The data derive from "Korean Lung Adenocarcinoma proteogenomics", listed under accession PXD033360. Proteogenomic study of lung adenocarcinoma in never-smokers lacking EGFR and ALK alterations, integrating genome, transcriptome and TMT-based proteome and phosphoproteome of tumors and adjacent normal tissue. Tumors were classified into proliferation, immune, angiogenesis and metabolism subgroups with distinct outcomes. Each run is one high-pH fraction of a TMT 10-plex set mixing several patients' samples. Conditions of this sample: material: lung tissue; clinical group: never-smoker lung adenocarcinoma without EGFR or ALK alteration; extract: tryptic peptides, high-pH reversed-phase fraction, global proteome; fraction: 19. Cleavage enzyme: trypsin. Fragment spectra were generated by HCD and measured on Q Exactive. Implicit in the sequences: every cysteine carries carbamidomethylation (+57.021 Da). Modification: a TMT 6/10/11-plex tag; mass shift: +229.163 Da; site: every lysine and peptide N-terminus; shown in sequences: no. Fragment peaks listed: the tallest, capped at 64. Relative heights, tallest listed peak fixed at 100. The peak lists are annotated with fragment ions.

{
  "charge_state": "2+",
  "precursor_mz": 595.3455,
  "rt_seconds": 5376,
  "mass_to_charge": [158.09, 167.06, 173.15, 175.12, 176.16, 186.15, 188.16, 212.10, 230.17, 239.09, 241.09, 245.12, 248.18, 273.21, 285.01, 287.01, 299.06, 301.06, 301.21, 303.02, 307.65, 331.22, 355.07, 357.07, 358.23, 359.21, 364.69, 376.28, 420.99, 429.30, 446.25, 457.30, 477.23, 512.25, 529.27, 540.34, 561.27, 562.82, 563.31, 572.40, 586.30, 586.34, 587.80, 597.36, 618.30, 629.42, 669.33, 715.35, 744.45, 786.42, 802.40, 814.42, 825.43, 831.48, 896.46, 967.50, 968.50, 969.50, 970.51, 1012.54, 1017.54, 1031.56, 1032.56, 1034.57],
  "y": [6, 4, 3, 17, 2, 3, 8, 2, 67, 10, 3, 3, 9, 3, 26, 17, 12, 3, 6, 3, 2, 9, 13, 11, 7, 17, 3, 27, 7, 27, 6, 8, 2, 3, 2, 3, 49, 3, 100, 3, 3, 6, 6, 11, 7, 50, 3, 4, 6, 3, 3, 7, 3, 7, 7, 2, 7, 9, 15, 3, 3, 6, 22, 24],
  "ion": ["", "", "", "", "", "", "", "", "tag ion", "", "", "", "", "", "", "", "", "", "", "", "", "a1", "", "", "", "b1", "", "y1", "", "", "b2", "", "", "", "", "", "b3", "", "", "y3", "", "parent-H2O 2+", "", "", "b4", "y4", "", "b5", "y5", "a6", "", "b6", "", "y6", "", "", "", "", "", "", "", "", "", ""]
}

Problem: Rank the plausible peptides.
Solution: ESN[Deamidated]GPVK
How sure: firm, 99%
Other contenders: none

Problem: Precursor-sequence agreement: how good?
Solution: The computed m/z is 595.3451; the error is therefore +0.7 ppm.

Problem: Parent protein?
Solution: Superoxide dismutase [Cu-Zn] (SOD1, P00441), residues 25 to 31.

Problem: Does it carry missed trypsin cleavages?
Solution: The peptide contains none.